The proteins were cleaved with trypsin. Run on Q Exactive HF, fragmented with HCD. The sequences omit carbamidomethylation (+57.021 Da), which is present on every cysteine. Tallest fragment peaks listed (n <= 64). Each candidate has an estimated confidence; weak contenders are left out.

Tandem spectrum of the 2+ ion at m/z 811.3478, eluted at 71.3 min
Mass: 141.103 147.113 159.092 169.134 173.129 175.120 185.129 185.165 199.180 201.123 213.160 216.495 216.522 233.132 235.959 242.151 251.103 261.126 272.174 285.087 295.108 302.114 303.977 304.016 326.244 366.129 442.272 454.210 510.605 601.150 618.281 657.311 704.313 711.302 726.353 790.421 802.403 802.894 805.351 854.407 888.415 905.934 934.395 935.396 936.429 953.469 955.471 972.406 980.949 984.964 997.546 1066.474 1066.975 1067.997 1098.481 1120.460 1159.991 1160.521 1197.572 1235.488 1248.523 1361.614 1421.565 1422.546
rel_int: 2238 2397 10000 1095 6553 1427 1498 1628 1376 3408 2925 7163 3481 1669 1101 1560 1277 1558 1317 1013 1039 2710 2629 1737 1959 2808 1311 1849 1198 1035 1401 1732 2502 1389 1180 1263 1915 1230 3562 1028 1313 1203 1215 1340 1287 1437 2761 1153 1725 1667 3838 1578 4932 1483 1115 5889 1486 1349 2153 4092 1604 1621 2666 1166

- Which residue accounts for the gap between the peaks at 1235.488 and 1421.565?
  The difference is 186.077, which corresponds to tryptophan (W), residue mass 186.079.

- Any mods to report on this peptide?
  Nope.

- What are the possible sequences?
  SIWDGEETSYCFK
Chance of being right: 0.99

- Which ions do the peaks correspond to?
  y(1)+ = 147.113, W immonium = 159.092, a(2)+ = 173.129, b(2)+ = 201.123, y(3)+ = 454.210, y(5)+ = 704.313, y(6)+ = 805.351, y(7)+ = 934.395, y(7)+ M+1 = 935.396, y(9)+ = 1120.460, y(10)+ = 1235.488, y(11)+ = 1421.565

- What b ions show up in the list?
  b2.

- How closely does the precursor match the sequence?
  With a calculated m/z of 811.3456, the error comes to +2.7 ppm.